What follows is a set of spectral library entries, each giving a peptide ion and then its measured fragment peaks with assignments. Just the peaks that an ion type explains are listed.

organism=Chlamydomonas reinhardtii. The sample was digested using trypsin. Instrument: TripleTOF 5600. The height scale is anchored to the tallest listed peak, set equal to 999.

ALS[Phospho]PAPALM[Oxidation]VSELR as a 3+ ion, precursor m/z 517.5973
288.205 200 y2
375.699 200 y6^2
417.251 200 y3
504.275 600 y4
519.292 200 b6-98
520.223 200 b5
590.325 400 b7-98
591.333 400 y11-18^2
603.354 999 y5
686.392 200 y6-64
688.314 600 b7
703.427 400 b8-98
750.375 200 y6
801.400 200 b8
934.523 200 y8
Assignment confidence: 99%